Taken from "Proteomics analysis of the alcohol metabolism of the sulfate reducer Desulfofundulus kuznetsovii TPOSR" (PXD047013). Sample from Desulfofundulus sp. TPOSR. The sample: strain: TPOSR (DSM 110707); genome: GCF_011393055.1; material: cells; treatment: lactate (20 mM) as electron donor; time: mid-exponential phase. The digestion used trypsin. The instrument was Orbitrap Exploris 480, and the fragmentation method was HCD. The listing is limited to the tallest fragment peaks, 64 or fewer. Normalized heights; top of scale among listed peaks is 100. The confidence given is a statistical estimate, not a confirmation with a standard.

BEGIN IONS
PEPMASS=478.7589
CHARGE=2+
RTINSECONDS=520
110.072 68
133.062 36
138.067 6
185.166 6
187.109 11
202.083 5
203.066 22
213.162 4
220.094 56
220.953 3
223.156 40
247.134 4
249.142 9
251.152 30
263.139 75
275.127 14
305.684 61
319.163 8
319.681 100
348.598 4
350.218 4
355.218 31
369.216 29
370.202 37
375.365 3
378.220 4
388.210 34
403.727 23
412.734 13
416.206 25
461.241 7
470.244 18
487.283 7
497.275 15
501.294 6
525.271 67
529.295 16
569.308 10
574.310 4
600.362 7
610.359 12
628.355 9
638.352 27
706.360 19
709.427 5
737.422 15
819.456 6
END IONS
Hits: {"HIHHLVSN": "99%"}
Chemical formula: C42H65N15O11; Theoretical neutral mass: 955.4988 Da; Error: +4.6 ppm; Matched intensity: 81%; Bond coverage: 7 of 7; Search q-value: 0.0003; From protein: Fe-S oxidoreductase (SAMN02745219_02671, A0A1M6JQL7); Location: 396-403; Precursor neutral mass: 955.503 Da; Specificity: one end was not made by the enzyme
Peak annotations:
- 319.681: b5²⁺
- 263.139: b4²⁺
- 110.072: immonium H
- 525.271: b4
- 220.094: y2
- 223.156: a2
- 370.202: b3-H2O
- 133.062: y1
- 388.210: b3
- 251.152: b2
- 369.216: b6²⁺
- 638.352: b5
- 403.727: b7-H2O²⁺
- 203.066: y2-NH3
- 706.360: y6
- 470.244: prec-NH3²⁺
- 737.422: b6
- 497.275: a4
- 275.127: int(HH)
- 412.734: b7²⁺
- 610.359: a5
- 187.109: int(VS)
- 569.308: y5
- 319.163: y3
- 487.283: int(HHLV)
- 819.456: y7
- 185.166: int(LV-CO)
- 501.294: int(IHHL)
- 202.083: y2-H2O
- 709.427: a6
- 213.162: int(LV)
- 247.134: int(HH-CO)
- 350.218: int(HLV)